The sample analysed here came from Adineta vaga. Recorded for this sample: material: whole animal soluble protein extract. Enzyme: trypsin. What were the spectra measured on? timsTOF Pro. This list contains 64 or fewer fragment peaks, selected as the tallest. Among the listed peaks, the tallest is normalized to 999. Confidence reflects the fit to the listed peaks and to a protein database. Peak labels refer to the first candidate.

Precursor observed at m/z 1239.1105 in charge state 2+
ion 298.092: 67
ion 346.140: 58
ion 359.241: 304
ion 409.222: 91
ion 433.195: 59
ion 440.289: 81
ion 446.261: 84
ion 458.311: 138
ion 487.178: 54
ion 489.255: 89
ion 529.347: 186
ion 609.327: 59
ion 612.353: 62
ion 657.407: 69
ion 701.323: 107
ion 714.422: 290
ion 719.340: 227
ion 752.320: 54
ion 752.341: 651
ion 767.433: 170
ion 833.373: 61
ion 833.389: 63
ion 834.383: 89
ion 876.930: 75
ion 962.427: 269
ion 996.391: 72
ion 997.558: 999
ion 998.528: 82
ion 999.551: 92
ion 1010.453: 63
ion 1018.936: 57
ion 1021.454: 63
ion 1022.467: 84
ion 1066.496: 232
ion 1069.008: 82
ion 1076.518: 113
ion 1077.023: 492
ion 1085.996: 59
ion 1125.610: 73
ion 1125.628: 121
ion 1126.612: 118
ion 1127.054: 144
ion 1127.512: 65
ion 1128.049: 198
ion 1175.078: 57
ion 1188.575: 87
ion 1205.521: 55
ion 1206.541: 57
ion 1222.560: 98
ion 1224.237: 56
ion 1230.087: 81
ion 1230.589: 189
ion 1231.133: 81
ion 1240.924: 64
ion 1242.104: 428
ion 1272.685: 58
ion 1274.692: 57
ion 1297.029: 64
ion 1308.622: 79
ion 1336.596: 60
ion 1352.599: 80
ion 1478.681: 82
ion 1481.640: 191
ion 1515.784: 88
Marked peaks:
ion	m/z
y3	359.241
y4	458.311
y5	529.347
y6	657.407
y7	714.422
y9	997.558
y10	1125.610
y11	1272.685
y13	1515.784
b4	489.255
b6	719.340
b7	833.389
b8	962.427
b10	1205.521
b11	1352.599
b6-H2O	701.323
precursor-H2O²⁺	1230.087
precursor-NH3²⁺	1230.589
Rank 1: PMLFTENEGWFQPWGQAVAIR (very strong, 99%)
Calculated monoisotopic mass: 2476.1998 Da | Backbone bonds with an ion: 12 of 20 | Observed mass: 2476.206 Da